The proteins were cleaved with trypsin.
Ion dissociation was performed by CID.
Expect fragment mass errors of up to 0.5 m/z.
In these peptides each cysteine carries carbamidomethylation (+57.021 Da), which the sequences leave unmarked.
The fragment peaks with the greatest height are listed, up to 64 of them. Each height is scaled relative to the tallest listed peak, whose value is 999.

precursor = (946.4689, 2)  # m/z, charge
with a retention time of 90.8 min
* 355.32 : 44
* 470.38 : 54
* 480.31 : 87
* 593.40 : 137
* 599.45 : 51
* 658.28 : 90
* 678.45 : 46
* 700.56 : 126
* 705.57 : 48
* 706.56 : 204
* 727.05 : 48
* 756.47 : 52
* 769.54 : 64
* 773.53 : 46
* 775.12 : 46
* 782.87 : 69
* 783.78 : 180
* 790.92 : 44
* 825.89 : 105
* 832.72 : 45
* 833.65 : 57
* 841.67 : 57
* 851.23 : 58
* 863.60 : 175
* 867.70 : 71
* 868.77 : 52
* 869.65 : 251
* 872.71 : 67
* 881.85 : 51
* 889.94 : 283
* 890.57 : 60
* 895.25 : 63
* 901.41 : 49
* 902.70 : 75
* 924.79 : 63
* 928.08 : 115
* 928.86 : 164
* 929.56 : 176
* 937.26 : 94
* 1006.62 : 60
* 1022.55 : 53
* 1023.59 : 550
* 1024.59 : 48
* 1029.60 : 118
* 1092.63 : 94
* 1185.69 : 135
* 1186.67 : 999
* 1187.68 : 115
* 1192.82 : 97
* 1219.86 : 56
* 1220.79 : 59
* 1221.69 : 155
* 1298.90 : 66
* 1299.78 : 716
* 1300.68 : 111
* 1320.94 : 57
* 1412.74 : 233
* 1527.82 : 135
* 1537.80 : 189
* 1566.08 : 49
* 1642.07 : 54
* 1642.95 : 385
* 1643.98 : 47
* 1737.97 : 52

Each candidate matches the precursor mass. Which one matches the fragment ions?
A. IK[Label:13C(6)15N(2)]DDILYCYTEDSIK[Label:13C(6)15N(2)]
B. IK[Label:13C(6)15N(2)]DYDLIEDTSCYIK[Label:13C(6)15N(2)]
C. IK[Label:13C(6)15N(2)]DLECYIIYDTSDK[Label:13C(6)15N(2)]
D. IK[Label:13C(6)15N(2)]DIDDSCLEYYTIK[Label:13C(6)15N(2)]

Answer: A
Matched b and y ions: 21 for A, 8 for B, 5 for C and 9 for D.

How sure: confident, 99%
Explained peaks: y9 (1186.67) | y10 (1299.78) | y8 (1023.59) | y13 (1642.95) | y14++ (889.94) | b7 (869.65) | y11 (1412.74) | b6 (706.56) | b12 (1537.80) | y7 (863.60) | b5 (593.40) | y12 (1527.82) | y6 (700.56) | b8 (1029.60) | y9 isotope (1187.68) | y10 isotope (1300.68) | b9 (1192.82) | b4 (480.31) | b12++ (769.54) | y8-NH3 (1006.62) | a7 (841.67) | y4 (470.38) | b14 (1737.97) | y5 (599.45) | y8 isotope (1024.59) | y13 isotope (1643.98) | y3 (355.32)